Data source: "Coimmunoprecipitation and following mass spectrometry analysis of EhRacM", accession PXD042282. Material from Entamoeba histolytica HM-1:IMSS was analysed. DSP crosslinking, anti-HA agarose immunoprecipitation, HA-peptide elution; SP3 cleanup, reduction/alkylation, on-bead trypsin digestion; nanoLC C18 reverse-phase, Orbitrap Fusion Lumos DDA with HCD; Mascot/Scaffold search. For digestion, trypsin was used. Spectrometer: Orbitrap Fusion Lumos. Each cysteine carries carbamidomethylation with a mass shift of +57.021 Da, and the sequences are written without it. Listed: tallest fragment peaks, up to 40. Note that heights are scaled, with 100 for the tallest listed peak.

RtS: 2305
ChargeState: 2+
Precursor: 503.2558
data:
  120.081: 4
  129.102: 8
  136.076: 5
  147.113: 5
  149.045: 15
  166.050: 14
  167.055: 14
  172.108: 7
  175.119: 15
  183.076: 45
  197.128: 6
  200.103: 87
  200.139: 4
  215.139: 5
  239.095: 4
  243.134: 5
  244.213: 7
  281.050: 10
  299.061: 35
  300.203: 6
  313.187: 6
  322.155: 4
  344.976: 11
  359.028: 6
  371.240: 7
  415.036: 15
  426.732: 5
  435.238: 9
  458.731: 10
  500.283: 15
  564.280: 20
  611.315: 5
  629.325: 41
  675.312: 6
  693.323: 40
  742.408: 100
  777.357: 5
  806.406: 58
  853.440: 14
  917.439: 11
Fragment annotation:
  175.119 y1 +R
  322.155 y2 +M[Oxidation]
  435.238 y3 +L
  564.280 y4 +E
  693.323 y5 +E
  806.406 y6 +L
  200.103 b2 +AQ
  313.187 b3 +L
  371.240 y3-CH4SO
  500.283 y4-CH4SO
  629.325 y5-CH4SO
  675.312 y5-H2O
  742.408 y6-CH4SO
  917.439 y7-NH3
  458.731 y7-H2O^2
  183.076 b2-NH3
  172.108 a2
  215.139 int(LE-CO)
  243.134 int(LE)
Top hit: AQLEELM[Oxidation]R (confidence 99%)
PTMs: oxidation on M7; Formula: C41H72N12O15S; Mass error: +1.0 ppm; Explained intensity: 71%; Protein match: Myosin heavy chain (EHI_110180, C4LU72); Measured neutral mass: 1004.497 Da